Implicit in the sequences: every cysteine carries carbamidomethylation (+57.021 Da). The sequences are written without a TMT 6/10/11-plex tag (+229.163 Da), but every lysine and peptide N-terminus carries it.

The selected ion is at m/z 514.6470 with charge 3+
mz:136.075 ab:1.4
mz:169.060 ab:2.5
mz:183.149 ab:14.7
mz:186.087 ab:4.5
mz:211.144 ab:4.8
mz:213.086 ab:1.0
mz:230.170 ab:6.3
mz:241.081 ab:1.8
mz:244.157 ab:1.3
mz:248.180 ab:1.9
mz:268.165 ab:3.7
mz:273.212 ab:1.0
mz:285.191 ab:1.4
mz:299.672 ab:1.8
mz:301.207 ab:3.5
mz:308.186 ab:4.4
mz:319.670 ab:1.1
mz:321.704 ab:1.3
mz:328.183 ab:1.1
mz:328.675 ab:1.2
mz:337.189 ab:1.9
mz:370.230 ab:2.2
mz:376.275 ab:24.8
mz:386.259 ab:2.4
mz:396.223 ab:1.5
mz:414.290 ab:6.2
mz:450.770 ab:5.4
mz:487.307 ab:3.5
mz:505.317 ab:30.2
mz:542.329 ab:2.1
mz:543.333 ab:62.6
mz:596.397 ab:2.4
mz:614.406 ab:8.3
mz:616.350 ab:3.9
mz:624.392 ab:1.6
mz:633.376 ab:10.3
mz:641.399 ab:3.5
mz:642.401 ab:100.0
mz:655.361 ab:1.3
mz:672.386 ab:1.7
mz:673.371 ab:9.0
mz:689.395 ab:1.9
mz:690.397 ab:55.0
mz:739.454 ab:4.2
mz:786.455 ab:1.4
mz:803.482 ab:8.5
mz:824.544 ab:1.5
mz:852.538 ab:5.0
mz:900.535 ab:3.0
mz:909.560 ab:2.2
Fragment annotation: 376.275 y1, 505.317 y2, 633.376 y3, 690.397 y4, 803.482 y5, 900.535 y6, 450.770 y6(2+), 301.207 b1, 414.290 b2, 543.333 b3, 642.401 b4, 739.454 b5, 852.538 b6, 909.560 b7, 487.307 y2-H2O, 244.157 y2-H2O(2+), 616.350 y3-NH3, 308.186 y3-H2O(2+), 672.386 y4-H2O, 673.371 y4-NH3, 337.189 y4-NH3(2+), 786.455 y5-NH3, 624.392 b4-H2O, 273.212 a1, 614.406 a4, 824.544 a6, 183.149 int. PI-CO, 186.087 int. GQ, 211.144 int. PI, 268.165 int. PIG, 396.223 int. PIGQ, 230.170 tag ion
Match: ALEVPIGQEK, 0.99
Chemical formula: C64[13C]8H122N14[15N]2O20
Calculated mass: 1540.9230 Da
Precursor mass error: -2.5 ppm
Matched intensity: 92%
Cleavages seen: 9 of 9
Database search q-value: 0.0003
Protein match: Hydrolase-like protein (CTHT_0049390, G0SB94)
Location: 696-705
Precursor neutral mass: 1540.919 Da
Order taken from the database: none

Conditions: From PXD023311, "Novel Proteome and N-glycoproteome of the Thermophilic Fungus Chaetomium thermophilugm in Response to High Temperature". Organism: Thermochaetoides thermophila. Experimental condition: strain: CGMCC 3.17990; material: mycelium; medium: CCM medium; time: 3 days growth; temperature: 30, 50 and 55 °C mixed in one TMT set; fraction: 17. Proteolysis: trypsin. Spectra were recorded on Q Exactive Plus using HCD fragmentation.